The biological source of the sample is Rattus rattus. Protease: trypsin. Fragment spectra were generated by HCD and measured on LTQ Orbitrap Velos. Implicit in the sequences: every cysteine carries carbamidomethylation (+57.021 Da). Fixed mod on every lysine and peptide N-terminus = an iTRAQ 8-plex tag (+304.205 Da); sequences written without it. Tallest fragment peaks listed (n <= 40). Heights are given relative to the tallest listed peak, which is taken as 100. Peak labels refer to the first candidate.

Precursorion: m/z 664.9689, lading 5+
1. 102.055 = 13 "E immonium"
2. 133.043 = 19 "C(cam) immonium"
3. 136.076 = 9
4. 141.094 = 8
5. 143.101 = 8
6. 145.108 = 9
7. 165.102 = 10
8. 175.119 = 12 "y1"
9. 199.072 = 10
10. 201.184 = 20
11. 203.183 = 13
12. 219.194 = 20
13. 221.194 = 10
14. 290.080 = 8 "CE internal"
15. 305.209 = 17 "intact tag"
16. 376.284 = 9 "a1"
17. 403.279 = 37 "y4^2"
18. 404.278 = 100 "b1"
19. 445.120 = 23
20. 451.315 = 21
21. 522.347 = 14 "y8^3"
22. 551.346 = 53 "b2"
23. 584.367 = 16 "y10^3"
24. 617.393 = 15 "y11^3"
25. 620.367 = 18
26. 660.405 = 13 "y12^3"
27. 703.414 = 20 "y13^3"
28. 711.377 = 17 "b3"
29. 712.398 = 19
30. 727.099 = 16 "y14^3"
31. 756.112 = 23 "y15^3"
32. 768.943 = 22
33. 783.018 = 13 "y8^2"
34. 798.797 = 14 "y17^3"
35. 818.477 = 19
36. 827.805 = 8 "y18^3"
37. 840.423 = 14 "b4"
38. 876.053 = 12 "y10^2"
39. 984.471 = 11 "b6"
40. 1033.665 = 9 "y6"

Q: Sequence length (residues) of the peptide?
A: A total of 22 residues.

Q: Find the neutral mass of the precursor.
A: The neutral mass is 3319.808 Da, from (m/z − 1.00728) × 5.

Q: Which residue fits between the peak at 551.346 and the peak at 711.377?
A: The step is 160.031; cysteine (C) with carbamidomethylation has residue mass 160.031 and matches it.

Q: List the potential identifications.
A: VFCESGASAEEVADKVLDVVKR
Confidence: 99%

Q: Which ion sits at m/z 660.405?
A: mz=660.405; ion=y12^3; description=the last 12 residues (EVADKVLDVVKR), charge 3+

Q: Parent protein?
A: Threonine synthase-like 1 (Thnsl1, E9PTK4, Rattus norvegicus), residues 201 to 222.

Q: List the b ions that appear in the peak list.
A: b1, b2, b3, b4 and b6.

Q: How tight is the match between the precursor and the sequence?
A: With a calculated m/z of 664.9716, the error comes to -4.0 ppm.